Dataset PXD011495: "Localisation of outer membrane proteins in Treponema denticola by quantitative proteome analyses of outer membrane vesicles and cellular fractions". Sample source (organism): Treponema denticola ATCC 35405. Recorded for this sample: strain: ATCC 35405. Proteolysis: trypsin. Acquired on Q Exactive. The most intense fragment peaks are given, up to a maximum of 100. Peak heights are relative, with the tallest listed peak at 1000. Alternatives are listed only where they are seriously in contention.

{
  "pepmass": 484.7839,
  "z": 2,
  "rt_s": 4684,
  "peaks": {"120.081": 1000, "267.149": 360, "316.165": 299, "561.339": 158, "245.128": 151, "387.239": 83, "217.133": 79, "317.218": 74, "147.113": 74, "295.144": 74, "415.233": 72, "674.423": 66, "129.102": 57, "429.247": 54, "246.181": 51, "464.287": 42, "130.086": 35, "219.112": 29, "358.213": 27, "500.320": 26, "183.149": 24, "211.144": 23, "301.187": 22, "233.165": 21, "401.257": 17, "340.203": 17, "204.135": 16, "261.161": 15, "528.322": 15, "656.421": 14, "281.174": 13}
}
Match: FFLPFAVK
Probability correct: 0.99
Modified residues: none; Monoisotopic mass: 967.5531 Da; Share of listed intensity explained: 93%; Cleavages seen: 6 of 7
Fragment assignments:
- 120.081: imm F
- 129.102: y(1)-H2O
- 130.086: y(1)-NH3
- 147.113: y(1)
- 183.149: int. LP-CO
- 211.144: int. LP
- 217.133: int. PF-CO
- 219.112: int. FA
- 233.165: int. FL-CO
- 245.128: int. PF
- 246.181: y(2)
- 261.161: int. FL
- 267.149: a(2)
- 281.174: y(5)++
- 295.144: b(2)
- 316.165: int. PFA
- 317.218: y(3)
- 358.213: int. FLP
- 415.233: int. PFAV
- 429.247: int. LPFA
- 464.287: y(4)
- 561.339: y(5)
- 674.423: y(6)